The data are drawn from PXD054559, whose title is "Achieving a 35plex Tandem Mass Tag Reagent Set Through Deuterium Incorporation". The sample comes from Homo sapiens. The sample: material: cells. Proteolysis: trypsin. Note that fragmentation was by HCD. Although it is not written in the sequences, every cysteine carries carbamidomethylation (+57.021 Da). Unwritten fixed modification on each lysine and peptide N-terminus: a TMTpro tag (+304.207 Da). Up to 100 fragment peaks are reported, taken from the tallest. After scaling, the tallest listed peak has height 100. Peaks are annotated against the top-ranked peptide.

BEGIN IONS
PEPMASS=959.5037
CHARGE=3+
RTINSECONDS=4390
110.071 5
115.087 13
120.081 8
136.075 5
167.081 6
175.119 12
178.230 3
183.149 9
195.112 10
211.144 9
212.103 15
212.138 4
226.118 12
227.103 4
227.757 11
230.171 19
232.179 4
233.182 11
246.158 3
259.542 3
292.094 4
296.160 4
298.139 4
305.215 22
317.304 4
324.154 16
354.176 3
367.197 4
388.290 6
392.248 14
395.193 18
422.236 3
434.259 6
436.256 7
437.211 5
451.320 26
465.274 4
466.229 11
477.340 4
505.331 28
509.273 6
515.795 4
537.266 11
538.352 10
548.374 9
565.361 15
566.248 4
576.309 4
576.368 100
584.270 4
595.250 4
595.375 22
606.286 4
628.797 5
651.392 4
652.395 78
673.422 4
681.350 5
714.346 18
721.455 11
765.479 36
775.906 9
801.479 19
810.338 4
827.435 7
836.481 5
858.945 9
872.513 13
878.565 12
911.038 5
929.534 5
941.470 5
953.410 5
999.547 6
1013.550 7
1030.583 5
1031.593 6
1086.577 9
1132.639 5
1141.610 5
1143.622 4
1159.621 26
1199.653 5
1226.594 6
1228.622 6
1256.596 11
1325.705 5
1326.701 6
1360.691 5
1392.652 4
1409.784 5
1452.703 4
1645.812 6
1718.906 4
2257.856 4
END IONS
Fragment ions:
451.320 → y1 +K
565.361 → y2 +N
721.455 → y4 +GV
836.481 → y5 +D
999.547 → y6 +Y
1086.577 → y7 +S
1199.653 → y8 +I
1409.784 → y10 +PI
436.256 → b1 +M
714.346 → b3 +YD
827.435 → b4 +L
941.470 → b5 +N
1256.596 → b8 +SNN
136.075 → imm(Y)
305.215 → tag ion
Sequence: MYDLNSNNPNPIISYDGVNK
Assignment confidence: fairly confident
Formula: C114[13C]14H200N28[15N]4O40S
Mass error: +7.7 ppm
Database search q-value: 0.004
From protein: Target of rapamycin complex subunit LST8 (MLST8, Q9BVC4)
Organism: Homo sapiens